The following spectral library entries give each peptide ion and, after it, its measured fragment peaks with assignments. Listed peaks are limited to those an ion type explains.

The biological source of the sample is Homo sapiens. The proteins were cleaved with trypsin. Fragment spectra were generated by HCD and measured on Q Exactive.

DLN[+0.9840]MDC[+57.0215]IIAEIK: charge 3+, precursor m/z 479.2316
129.102, 13 <y1-H2O> / 130.086, 9 <y1-NH3> / 133.043, 15 <imm C(cam)> /
147.112, 21 <y1> / 157.133, 3 <internal-IA-CO> / 173.092, 5 <internal-AE-CO> /
185.128, 11 <internal-IA> / 201.086, 10 <internal-AE> / 201.123, 100 <a2> /
219.079, 21 <internal-N[+0.9840]M-CO> / 229.118, 16 <b2> / 242.185, 5 <y2-H2O> /
247.074, 11 <internal-N[+0.9840]M> / 260.196, 43 <y2> / 276.064, 10 <internal-DC[+57.0215]> /
287.182, 4 <y5^2+> / 314.170, 27 <internal-IAE> / 362.100, 22 <internal-N[+0.9840]MD> /
371.228, 11 <y3-H2O> / 389.148, 7 <internal-DC[+57.0215]I> / 389.237, 7 <y3> /
427.254, 6 <internal-IIAE> / 460.275, 61 <y4> / 475.187, 8 <b4> /
522.129, 6 <internal-N[+0.9840]MDC[+57.0215]> / 573.359, 69 <y5> / 590.206, 6 <b5> /
686.442, 12 <y6> / 750.243, 9 <b6> / 846.465, 6 <y7> /
863.316, 2 <b7> / 961.505, 12 <y8>
Probability: 0.95